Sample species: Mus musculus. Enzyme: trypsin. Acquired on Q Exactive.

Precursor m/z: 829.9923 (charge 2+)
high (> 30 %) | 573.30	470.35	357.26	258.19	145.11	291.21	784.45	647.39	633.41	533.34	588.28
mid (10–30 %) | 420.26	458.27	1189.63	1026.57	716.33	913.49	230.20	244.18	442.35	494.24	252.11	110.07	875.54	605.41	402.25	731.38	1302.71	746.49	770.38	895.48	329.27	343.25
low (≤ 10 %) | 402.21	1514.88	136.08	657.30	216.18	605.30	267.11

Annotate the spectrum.
b3 470.35, b2 357.26, b1 258.19, intact tag 145.11, y1 291.21, y5 784.45, y4 647.39, b4 633.41, y3 533.34, y2 420.26, y8 1189.63, y7 1026.57, y6 913.49, a1 230.20, a3 442.35, internal LEHN 494.24, internal HN 252.11, imm. H 110.07, b6 875.54, a4 605.41, y2-18 402.25, y9 1302.71, b5 746.49, y6-18 895.48, a2 329.27, imm. Y 136.08, internal EH 267.11

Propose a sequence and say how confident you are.
[iTRAQ4plex]-LVLYLEHNLEK[iTRAQ4plex] (confidence 99%)

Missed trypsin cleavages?
No missed cleavages.